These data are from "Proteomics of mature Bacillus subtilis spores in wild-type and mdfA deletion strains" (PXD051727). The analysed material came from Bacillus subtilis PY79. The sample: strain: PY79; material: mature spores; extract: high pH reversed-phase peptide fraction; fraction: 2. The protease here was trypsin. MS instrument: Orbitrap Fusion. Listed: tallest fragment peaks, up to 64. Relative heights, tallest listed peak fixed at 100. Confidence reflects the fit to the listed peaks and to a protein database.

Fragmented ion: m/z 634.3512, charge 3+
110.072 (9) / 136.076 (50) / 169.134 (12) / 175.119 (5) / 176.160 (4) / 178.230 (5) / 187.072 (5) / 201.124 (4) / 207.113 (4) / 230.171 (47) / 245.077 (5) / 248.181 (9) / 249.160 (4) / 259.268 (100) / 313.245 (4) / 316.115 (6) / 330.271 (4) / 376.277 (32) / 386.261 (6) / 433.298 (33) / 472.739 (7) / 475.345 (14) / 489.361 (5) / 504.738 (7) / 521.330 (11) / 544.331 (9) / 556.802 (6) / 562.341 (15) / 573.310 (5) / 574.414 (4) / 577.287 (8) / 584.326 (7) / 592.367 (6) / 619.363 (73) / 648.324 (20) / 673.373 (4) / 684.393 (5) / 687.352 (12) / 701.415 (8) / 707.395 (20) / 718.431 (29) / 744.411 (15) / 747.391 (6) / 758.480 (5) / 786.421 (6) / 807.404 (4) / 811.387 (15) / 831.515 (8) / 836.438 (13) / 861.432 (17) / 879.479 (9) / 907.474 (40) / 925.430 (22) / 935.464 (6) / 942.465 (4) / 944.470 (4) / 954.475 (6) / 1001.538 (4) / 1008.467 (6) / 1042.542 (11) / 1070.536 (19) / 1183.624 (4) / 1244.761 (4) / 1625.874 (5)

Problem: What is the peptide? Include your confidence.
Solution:
1) YK[TMT6plex]ADEAYLVGEGK[TMT6plex], probability 99%

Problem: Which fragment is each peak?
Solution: 376.277: y1, 433.298: y2, 562.341: y3, 619.363: y4, 718.431: y5, 831.515: y6, 521.330: b2, 592.367: b3, 707.395: b4, 836.438: b5, 907.474: b6, 1070.536: b7, 1183.624: b8, 544.331: y3-H2O, 879.479: a6, 1042.542: a7, 187.072: int. AD, 245.077: int. DE, 316.115: int. ADE, 673.373: int. K[TMT6plex]ADE, 136.076: immonium Y, 230.171: whole tag

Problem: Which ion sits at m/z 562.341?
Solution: The peak at m/z 562.341 comes from y3, that is, the last 3 residues (EGK), charge 1+.